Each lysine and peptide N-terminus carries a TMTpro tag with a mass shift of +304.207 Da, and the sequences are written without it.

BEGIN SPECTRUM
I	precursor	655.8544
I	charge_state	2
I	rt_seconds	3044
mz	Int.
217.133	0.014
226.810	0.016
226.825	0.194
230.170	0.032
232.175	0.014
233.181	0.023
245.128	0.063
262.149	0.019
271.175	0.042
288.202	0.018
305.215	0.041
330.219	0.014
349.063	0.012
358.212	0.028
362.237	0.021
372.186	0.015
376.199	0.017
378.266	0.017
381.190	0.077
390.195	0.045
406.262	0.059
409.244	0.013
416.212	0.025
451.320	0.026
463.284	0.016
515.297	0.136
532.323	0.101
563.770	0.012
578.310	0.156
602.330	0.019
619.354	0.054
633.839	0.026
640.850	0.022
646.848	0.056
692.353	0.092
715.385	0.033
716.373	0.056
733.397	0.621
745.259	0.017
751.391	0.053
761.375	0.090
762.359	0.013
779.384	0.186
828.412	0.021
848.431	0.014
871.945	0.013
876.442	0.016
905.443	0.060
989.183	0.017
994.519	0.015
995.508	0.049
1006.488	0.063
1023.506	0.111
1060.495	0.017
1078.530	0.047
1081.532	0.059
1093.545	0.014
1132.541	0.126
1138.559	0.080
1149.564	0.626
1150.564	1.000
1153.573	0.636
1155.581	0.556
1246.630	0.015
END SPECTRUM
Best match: TGDNSPFIR
Confidence: 99%
Modified residues: only the fixed ones | Elemental formula: C51[13C]7H92N14[15N]2O18 | Calculated monoisotopic mass: 1309.6951 Da | Precursor mass error: -0.7 ppm | Intensity explained: 36% | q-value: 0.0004 | Organism: Bdellovibrio bacteriovorus | Precursor neutral mass: 1309.694 Da
Peak assignments: 271.175 -> y_2-NH3 | 288.202 -> y_2 | 305.215 -> tag ion | 358.212 -> internal PFI | 378.266 -> a_1 | 406.262 -> b_1 | 463.284 -> b_2 | 515.297 -> y_4-NH3 | 532.323 -> y_4 | 578.310 -> b_3 | 602.330 -> y_5-NH3 | 619.354 -> y_5 | 646.848 -> parent-H2O++ | 692.353 -> b_4 | 715.385 -> y_6-H2O | 716.373 -> y_6-NH3 | 733.397 -> y_6 | 751.391 -> a_5 | 761.375 -> b_5-H2O | 762.359 -> b_5-NH3 | 779.384 -> b_5 | 848.431 -> y_7 | 876.442 -> b_6 | 905.443 -> y_8 | 995.508 -> a_7 | 1006.488 -> b_7-NH3 | 1023.506 -> b_7

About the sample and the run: Organism(s): Bdellovibrio bacteriovorus HD100. Experimental condition: strain: HD100 and K-12 MG1655; material: cell pellet; genotype: wild type; medium: Ca/HEPES buffer. The proteins underwent trypsin digestion. The peptides were measured on Orbitrap Fusion Lumos.